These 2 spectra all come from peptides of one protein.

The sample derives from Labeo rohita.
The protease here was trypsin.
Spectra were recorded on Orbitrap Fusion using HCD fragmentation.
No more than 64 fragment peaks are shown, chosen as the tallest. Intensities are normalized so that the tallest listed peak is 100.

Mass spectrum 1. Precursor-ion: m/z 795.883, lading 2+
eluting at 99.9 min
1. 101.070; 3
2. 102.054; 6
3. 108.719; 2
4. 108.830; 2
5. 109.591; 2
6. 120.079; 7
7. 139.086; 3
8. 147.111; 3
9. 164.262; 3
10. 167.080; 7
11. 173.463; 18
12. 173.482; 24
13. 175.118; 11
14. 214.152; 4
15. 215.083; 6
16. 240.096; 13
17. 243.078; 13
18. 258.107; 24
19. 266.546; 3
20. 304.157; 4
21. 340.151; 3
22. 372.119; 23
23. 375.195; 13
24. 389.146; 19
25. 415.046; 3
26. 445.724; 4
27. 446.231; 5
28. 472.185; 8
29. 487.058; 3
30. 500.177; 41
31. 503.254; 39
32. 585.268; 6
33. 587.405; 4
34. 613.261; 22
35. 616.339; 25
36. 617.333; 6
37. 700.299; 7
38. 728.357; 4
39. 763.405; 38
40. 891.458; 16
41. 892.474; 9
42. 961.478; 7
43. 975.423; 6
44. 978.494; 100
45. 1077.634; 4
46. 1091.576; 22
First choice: (-17.03)-QMEQISQFLGAAER
Estimated probability: 99%
Alternatives: none
Fragment assignments: y1 (175.12); y2 (304.16); y3 (375.20); y4 (446.23); y5 (503.25); y6 (616.34); y7 (763.41); y8 (891.46); y9 (978.49); y10 (1091.58); b2 (243.08); b3 (372.12); b4 (500.18); b5 (613.26); b8 (975.42); a2 (215.08); a4 (472.19); a5 (585.27); int EQ-H2O (240.10); int EQ (258.11); int MEQ (389.15); imm. Q (101.07); imm. E (102.05); imm. F (120.08)

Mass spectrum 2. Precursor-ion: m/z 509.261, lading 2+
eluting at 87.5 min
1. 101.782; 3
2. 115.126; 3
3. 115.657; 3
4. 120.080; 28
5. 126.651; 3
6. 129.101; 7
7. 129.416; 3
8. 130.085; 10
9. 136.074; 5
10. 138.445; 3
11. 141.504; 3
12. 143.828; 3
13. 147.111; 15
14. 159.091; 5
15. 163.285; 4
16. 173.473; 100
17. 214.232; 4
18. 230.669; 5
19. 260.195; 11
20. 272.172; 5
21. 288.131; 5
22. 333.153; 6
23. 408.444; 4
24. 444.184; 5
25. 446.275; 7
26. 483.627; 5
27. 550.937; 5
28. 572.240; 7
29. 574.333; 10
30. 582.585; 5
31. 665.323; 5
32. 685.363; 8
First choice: (-17.03)-QGFQQWLK
Estimated probability: 98%
Alternatives: none
Fragment assignments: y1 (147.11); y2 (260.20); y3 (446.28); y4 (574.33); b4 (444.18); b5 (572.24); y1-H2O (129.10); y1-NH3 (130.09); y5-NH3 (685.36); a3 (288.13); int GFQ (333.15); imm. F (120.08); imm. W (159.09)

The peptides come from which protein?
Transgelin (ROHU_005320, A0A498LHR2).

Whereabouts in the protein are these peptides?
QGFQQWLK (50-57), QMEQISQFLGAAER (88-101).

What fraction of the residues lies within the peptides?
Coverage by residue: 22 of 201 (11%).